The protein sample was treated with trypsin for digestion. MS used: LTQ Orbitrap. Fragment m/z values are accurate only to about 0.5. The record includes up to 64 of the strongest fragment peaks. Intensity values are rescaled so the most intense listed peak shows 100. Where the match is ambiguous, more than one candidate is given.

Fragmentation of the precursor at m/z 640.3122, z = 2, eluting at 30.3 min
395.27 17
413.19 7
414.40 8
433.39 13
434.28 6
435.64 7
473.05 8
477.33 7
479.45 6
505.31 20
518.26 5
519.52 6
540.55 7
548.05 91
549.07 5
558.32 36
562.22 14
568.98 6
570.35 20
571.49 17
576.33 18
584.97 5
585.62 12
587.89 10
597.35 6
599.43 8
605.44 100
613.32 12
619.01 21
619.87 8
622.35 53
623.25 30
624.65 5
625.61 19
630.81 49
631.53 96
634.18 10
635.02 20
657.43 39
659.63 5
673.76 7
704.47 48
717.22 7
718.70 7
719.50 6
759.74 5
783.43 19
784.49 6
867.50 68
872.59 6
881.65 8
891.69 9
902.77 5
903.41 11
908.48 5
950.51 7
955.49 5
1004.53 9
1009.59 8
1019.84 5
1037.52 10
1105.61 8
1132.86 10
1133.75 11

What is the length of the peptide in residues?
The peptide has 12 residues.

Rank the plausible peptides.
1. ELGLYVGDDGNK (confident)

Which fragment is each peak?
433.39 is y4, 605.44 is y6, 704.47 is y7, 867.50 is y8, 1037.52 is y10, 519.52 is y10(2+), 413.19 is b4, 576.33 is b5, 395.27 is b4-H2O, 558.32 is b5-H2O, 657.43 is b6-H2O, 1105.61 is a11, 1133.75 is b11 or y11-NH3, 631.53 is parent-H2O(2+)

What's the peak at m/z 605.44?
Peak m/z 605.44 -> y6: the last 6 residues (GDDGNK), charge 1+.

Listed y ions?
y4, y6, y7, y8 and y10.

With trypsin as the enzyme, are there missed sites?
None were missed.

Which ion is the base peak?
m/z 605.44 is due to y6, that is, the last 6 residues (GDDGNK), charge 1+.